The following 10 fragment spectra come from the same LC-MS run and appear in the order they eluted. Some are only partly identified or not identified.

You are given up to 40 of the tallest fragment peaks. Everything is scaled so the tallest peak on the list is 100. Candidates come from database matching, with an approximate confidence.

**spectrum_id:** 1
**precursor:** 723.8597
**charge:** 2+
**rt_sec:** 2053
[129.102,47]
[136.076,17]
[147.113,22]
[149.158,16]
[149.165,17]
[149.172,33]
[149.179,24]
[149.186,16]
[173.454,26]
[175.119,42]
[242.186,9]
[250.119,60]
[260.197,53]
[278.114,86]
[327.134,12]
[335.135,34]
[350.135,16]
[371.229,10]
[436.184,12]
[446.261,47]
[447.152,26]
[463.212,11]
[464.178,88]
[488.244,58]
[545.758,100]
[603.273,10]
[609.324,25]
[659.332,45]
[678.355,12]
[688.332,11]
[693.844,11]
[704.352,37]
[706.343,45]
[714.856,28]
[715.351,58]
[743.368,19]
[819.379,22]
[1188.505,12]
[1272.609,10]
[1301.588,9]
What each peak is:
175.119: y1+
242.186: b2+
463.212: y3+
488.244: y7++
545.758: y8++
603.273: y9++
704.352: y5+
714.856: prec-H2O++
715.351: prec-NH3++
743.368: b6+
819.379: y6+
1188.505: y9-NH3+
1272.609: b10+
1301.588: y10-NH3+
Interpretation: KLN(deam)DRDQLC(cam)QR
P(correct): 0.99
Monoisotopic mass: 1445.7045 Da
Error: +0.2 ppm
Cleavages seen: 7 of 10
Taxon: Fusobacterium nucleatum

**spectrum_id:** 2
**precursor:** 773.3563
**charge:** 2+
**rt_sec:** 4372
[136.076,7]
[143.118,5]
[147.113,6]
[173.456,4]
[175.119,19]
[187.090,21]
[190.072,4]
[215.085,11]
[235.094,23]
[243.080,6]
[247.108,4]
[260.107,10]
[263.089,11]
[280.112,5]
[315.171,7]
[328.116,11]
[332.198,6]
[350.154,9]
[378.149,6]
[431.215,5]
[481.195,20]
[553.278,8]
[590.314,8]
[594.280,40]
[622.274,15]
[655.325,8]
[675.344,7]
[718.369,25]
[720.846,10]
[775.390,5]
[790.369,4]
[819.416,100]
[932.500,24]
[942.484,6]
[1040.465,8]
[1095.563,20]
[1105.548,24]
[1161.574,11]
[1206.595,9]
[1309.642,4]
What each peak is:
136.076: immonium Y
175.119: y1+
260.107: b2+
675.344: y6+
790.369: y7+
1040.465: y9+
Interpretation: VC(cam)FVSYN(deam)SNEGIR
P(correct): 0.85
Other possibilities: something unlisted - 0.15
Monoisotopic mass: 1544.6929 Da
Error: +3.3 ppm
Cleavages seen: 5 of 12
Taxon: Fusobacterium nucleatum

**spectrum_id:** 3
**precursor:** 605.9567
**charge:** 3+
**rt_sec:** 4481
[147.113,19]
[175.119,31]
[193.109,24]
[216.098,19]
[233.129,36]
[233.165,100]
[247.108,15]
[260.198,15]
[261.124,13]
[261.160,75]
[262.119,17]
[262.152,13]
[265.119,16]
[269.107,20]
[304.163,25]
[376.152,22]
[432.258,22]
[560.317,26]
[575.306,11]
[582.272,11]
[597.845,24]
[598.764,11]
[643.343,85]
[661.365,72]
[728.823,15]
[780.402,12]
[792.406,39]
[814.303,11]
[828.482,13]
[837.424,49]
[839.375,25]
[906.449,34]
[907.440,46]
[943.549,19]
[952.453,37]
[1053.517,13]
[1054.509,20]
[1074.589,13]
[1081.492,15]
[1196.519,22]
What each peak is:
175.119: y1+
233.129: int. PY-CO
233.165: a2+
261.124: int. PY
261.160: b2+
304.163: y2+
376.152: int. PYD
598.764: y10++
643.343: y5+
728.823: y12++
780.402: y6+
837.424: y7+
952.453: y8+
1081.492: y9+
1196.519: y10+
Interpretation: LFVPYDEN(deam)GHPIEER
P(correct): 0.99
Monoisotopic mass: 1814.8475 Da
Error: +0.4 ppm
Cleavages seen: 10 of 14
Taxon: Fusobacterium nucleatum

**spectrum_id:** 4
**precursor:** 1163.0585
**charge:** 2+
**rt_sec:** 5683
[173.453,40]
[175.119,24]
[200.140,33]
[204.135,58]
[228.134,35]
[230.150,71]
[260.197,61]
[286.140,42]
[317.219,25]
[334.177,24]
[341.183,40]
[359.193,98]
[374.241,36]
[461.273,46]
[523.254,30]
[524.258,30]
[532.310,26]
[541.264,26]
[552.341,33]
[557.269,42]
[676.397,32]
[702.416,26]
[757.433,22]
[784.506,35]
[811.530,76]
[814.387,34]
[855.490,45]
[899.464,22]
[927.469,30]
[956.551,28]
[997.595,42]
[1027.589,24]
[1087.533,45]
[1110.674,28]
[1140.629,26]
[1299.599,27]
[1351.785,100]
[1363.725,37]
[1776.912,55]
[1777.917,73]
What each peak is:
204.135: y2+
317.219: y3+
374.241: y4+
461.273: y5+
557.269: b5+
814.387: b7+
927.469: b8+
1299.599: b11+
Interpretation: LGRDDAWINEEYGAC(cam)LSGLGK at M+1
P(correct): 0.90
Monoisotopic mass: 2323.0903 Da
Cleavages seen: 8 of 20
Taxon: Fusobacterium nucleatum

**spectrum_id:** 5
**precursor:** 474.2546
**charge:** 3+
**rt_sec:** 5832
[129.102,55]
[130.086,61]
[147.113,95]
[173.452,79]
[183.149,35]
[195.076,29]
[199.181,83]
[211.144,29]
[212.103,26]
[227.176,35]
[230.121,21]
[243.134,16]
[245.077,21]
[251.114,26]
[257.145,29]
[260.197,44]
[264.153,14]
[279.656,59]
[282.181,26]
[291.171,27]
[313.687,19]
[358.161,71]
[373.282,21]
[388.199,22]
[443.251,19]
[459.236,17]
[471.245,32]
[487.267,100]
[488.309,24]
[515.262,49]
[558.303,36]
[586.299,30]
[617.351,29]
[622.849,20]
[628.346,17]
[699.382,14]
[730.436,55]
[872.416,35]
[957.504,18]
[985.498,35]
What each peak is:
129.102: y1-H2O+
130.086: y1-NH3+
147.113: y1+
260.197: y2+
358.161: int. LED
373.282: y3+
471.245: int. LEDL
488.309: y4+
617.351: y5+
730.436: y6+
Interpretation: (cam)-AGQMFVLEDLIK
P(correct): 0.55
Other possibilities: something unlisted - 0.45

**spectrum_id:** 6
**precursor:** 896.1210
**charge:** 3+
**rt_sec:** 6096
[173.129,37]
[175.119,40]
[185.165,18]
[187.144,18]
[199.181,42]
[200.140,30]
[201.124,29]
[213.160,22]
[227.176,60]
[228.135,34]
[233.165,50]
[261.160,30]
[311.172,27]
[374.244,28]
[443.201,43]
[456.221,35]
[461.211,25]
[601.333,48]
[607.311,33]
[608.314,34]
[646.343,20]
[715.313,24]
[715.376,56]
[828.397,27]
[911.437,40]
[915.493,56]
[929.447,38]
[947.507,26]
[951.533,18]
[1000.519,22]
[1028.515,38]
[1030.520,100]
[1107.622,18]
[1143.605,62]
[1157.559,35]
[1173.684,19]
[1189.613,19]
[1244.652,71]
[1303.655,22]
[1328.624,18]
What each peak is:
173.129: int. TV-CO
175.119: y1+
200.140: int. NL-CO
201.124: int. TV
228.135: int. NL
443.201: b4+
456.221: b10-H2O++
601.333: y5+
715.313: b8+
715.376: y6+
828.397: b9+
911.437: b10-H2O+
915.493: y8+
929.447: b10+
1000.519: a11+
1028.515: b11+
1030.520: y9+
1143.605: y10+
1157.559: b12+
1189.613: b24-H2O++
1244.652: y11+
1328.624: b14+
Interpretation: NRGN(deam)GGGTLTVEGNLTIDSINPLTDR at M+1
P(correct): 0.80
Other possibilities: N(deam)RGNGGGTLTVEGNLTIDSINPLTDR at M+1 - 0.10
Taxon: Fusobacterium nucleatum

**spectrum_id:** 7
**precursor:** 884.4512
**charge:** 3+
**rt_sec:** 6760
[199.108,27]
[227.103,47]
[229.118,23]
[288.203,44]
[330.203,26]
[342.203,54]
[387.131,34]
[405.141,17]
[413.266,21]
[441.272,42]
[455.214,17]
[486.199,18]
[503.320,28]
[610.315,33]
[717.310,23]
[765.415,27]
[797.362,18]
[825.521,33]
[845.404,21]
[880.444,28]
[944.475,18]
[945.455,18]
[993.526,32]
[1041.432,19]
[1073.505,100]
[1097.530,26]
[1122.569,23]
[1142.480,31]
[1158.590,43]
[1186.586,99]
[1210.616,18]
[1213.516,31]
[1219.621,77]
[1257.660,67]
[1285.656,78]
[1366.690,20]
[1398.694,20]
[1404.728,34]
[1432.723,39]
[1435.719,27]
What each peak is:
199.108: int. PE-CO
227.103: int. PE
229.118: int. ID
387.131: b4-H2O+
405.141: b4+
455.214: int. PEID
486.199: b5-H2O+
503.320: y4+
610.315: y10++
717.310: int. PEIDFD
765.415: y6+
880.444: y7+
993.526: y8+
1073.505: b10+
1122.569: y9+
1158.590: a11+
1186.586: b11+
1219.621: y10+
1257.660: a12+
1285.656: b12+
1366.690: y11+
1404.728: a13+
1432.723: b13+
Interpretation: GN(-nh3)YSVGLRDQLVFPEIDFDKVEK
P(correct): 0.70
Other possibilities: something unlisted - 0.30

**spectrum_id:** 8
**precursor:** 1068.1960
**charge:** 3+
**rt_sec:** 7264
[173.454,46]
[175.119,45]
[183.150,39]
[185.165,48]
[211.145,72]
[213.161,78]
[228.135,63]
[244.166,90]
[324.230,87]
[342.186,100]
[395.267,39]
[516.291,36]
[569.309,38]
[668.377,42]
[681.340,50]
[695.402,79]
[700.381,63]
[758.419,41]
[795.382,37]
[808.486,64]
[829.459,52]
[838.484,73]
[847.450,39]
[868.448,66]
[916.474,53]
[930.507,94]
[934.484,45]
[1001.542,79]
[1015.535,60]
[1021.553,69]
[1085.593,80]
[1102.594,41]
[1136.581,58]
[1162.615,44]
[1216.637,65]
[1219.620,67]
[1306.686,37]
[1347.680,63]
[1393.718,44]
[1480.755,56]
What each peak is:
175.119: y1+
228.135: b2+
516.291: y5+
758.419: y7+
829.459: y8+
930.507: y9+
1001.542: y10+
1102.594: y11+
1216.637: y12+
Interpretation: INVTGANSTGVYNTGEFLM(ox)NTATAEINVAGR at M+1
P(correct): 0.80
Other possibilities: something unlisted - 0.20

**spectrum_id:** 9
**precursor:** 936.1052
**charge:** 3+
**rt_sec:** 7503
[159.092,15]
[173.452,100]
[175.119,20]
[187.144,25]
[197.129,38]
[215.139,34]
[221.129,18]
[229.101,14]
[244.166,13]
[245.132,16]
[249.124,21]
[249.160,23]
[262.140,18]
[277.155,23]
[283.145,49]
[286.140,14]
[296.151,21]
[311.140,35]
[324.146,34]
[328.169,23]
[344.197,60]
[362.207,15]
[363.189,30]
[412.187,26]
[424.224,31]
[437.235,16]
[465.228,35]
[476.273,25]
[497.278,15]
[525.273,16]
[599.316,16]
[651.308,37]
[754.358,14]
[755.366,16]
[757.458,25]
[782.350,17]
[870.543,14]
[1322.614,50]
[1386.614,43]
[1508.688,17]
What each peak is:
159.092: immonium W
187.144: a2+
197.129: b2-H2O+
215.139: b2+
262.140: y2+
296.151: y5++
328.169: int. PMV
344.197: b3-H2O+
362.207: b3+
363.189: y3+
412.187: int. TFY
424.224: int. FYL
465.228: int. PMVH
476.273: y4+
497.278: a4+
525.273: b4+
651.308: int. PMVHW
754.358: y6+
755.366: y6+ M+1
1322.614: y12-CH4SO+
1386.614: y12+
1508.688: y13-CH4SO+
Interpretation: LTFYLMPMVHWPESM(ox)ATYDITDK at M+1
P(correct): 0.90
Monoisotopic mass: 2804.2900 Da
Cleavages seen: 9 of 22
Taxon: Fusobacterium nucleatum

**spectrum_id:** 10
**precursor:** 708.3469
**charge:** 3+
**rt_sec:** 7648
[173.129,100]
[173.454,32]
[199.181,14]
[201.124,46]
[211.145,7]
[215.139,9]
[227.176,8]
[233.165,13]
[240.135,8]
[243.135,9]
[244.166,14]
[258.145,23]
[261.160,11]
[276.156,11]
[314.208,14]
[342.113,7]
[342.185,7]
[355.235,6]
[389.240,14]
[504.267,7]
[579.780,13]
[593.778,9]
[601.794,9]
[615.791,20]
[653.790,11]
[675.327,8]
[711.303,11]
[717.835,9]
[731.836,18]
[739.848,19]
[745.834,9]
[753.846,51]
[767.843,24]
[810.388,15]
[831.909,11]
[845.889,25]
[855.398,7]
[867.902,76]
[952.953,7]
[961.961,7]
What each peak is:
173.129: a2+
201.124: b2+
258.145: y2-H2O+
276.156: y2+
314.208: b3+
355.235: int. LIQ
389.240: y3+
504.267: y4+
952.953: y15-H2O++
961.961: y15++
Interpretation: TVLIQYFPTEFEIDLEK with a calcium ion in place of two protons (+37.947 Da) (unlocalised)
P(correct): 0.40
Other possibilities: something unlisted - 0.60

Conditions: Source organism: Fusobacterium nucleatum subsp. nucleatum ATCC 23726. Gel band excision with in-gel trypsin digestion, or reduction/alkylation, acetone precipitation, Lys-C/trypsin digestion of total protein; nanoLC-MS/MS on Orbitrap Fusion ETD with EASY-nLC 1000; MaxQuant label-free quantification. Proteolysis was carried out with trypsin. Peptides were fragmented with HCD and the spectra were recorded on Orbitrap Fusion.